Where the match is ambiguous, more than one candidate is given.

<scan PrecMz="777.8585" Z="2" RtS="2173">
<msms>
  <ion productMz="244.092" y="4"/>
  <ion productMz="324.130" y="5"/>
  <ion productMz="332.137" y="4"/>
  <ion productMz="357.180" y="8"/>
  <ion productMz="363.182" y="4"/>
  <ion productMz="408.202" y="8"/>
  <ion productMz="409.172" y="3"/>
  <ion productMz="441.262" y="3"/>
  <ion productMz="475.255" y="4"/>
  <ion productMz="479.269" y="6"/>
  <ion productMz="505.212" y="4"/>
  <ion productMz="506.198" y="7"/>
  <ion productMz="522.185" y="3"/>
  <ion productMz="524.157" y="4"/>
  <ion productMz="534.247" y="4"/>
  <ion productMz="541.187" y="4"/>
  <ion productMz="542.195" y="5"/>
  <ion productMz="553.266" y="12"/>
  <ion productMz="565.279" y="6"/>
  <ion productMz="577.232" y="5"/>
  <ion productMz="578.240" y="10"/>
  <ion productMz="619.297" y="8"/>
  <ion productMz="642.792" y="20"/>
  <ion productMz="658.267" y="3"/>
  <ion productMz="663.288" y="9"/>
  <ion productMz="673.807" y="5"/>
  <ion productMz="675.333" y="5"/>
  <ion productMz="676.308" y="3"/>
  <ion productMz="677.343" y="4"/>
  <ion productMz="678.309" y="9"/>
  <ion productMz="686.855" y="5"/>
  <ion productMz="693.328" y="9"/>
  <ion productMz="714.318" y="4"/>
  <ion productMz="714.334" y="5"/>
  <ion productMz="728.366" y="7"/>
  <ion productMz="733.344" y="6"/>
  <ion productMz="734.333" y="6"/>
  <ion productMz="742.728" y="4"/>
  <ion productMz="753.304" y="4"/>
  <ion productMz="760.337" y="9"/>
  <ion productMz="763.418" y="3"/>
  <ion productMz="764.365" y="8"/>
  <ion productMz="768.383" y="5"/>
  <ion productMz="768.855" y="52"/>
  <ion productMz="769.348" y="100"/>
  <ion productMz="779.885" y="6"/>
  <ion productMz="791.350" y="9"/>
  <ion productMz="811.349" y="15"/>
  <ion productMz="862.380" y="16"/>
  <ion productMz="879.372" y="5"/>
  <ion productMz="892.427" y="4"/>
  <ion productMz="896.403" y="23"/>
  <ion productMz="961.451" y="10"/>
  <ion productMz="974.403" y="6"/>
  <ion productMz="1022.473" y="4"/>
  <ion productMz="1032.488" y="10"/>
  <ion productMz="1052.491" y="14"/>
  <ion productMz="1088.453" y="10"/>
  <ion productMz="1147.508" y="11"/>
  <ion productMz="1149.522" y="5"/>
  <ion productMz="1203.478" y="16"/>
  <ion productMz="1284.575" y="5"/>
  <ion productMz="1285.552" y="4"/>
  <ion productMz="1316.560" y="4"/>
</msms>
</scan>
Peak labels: 324.13 -> internal AHD | 332.14 -> y2-NH3 | 408.20 -> b4 | 505.21 -> b5-H2O | 506.20 -> b5-NH3 | 534.25 -> y4 | 577.23 -> b6-NH3 | 642.79 -> y11^2 | 663.29 -> y5 | 676.31 -> b7-NH3 | 678.31 -> y12^2 | 693.33 -> b7 | 764.37 -> b8 | 768.86 -> parent-H2O^2 | 769.35 -> parent-NH3^2 | 791.35 -> y6 | 862.38 -> y7 | 892.43 -> b9 | 961.45 -> y8 | 1032.49 -> y9 | 1147.51 -> y10 | 1284.58 -> y11
Top hit: QAAHDAVAQEGQC(+71.04)R
Probability: 99%
Also possible: none
PTMs: propionamide on C13
Chemical formula: C61H99N23O23S
Precursor mass error: +1.3 ppm
Cleavages seen: 9 of 13
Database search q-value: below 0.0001
Source protein: Ubiquitin carboxyl-terminal hydrolase isozyme L1 (UCHL1, P09936)
Location: 140-153
Observed mass: 1553.702 Da
Specificity: one end was not made by the enzyme
Order not fixed by the main ion series: Q1-A2, G11-R14

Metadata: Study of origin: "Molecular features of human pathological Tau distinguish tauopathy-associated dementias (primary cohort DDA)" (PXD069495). organism=Homo sapiens. Experimental condition: material: cerebral cortex; clinical group: chronic traumatic encephalopathy; extract: sarkosyl-insoluble fraction. Proteolysis was carried out with trypsin. Measurements were performed with timsTOF Pro as the instrument.